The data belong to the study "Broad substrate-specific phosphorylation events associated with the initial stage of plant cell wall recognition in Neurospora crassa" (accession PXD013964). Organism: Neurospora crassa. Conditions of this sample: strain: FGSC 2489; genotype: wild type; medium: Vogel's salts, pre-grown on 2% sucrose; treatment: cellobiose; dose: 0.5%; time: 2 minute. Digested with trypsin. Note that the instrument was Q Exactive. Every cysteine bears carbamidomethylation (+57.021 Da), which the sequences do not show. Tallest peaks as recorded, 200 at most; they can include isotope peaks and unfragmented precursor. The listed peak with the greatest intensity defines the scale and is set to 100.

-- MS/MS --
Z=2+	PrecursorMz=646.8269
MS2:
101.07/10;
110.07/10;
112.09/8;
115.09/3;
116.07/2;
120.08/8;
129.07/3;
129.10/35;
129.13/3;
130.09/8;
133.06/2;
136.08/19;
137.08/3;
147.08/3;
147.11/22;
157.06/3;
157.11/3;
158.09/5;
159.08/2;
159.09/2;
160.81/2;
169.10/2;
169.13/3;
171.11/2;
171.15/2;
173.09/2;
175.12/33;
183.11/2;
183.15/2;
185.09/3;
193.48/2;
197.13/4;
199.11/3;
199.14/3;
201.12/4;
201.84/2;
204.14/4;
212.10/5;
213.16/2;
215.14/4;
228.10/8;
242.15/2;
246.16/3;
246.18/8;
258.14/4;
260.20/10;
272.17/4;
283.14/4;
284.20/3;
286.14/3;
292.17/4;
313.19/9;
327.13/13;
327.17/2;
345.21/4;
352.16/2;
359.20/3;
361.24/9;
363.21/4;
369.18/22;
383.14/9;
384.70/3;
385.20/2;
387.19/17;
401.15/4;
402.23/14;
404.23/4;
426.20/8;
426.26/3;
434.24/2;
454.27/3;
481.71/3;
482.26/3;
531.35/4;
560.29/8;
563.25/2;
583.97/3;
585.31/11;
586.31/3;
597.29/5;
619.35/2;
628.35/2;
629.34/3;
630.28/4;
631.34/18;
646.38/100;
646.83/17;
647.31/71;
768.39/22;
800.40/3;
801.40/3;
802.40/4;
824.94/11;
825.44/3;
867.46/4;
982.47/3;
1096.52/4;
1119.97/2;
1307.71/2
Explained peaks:
y1 +R 175.12
y4 +QAW 560.29
y5 +A 631.34
y6 +H 768.39
y6++ 384.70
y7 +V 867.46
y7++ 434.24
y8 +D 982.47
y9 +N 1096.52
y10++ +P 597.29
b2 +VP 197.13
b4 +ND 426.20
y1-H2O 157.11
y1-NH3 158.09
a2 169.13
parent++ 646.83
internal-PND 327.13
immonium Q 101.07
immonium H 110.07
immonium R-NH3 112.09
immonium W 159.09
y6++ isotope 385.20
Proposed peptides: {"VPNDVHAQAWR": "99%"}
Chemical formula: C57H85N19O16 | Monoisotopic mass: 1291.6422 Da | Share of listed intensity explained: 25% | Backbone bonds with an ion: 8 of 10 | Species: Neurospora crassa | Precursor neutral mass: 1291.639 Da | Order taken from the database: Q8-W10